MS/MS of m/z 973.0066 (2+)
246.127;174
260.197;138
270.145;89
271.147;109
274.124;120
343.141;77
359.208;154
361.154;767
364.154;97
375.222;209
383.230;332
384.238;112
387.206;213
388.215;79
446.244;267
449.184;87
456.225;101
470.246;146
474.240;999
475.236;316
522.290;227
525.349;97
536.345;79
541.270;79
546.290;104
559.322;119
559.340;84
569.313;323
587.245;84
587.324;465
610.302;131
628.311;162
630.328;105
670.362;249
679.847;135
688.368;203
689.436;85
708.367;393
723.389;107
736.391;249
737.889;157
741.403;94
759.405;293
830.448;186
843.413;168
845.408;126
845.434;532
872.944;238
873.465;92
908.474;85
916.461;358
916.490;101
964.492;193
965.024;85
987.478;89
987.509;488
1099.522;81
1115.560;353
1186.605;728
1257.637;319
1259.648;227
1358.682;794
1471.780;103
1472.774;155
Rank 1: SLC(cam)LITAAQAAHWFDLK
Match confidence: 99%
Also possible: none
Modified residues: carbamidomethylation on C3; Calculated monoisotopic mass: 1943.9928 Da; Intensity explained: 74%; Backbone bonds with an ion: 14 of 16; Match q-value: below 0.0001; Neutral mass: 1943.999 Da
Interpreted peaks:
246.127,int LC(cam)-CO
260.197,y2
274.124,int LC(cam)
343.141,b3-H2O
361.154,b3
375.222,y3
387.206,int LC(cam)L
446.244,a4
449.184,int WFD
456.225,b4-H2O
474.240,b4
522.290,y4
569.313,b5-H2O
587.324,b5
670.362,b6-H2O
679.847,y12^2
688.368,b6
708.367,y5
736.391,y13^2
741.403,b7-H2O
759.405,b7
830.448,b8
843.413,b15^2
845.434,y6
872.944,y15^2
916.461,y7
964.492,parent-NH3^2
987.509,y8
1115.560,y9
1186.605,y10
1257.637,y11
1358.682,y12
1471.780,y13
1472.774,y13 M+1

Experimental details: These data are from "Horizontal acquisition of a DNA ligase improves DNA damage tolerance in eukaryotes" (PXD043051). Organism of origin: Adineta vaga. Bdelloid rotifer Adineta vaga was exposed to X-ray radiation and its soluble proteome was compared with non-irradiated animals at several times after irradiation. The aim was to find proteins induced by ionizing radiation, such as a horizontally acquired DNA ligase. Sample details: material: whole animal soluble protein extract. Digested with trypsin. Spectra from timsTOF Pro.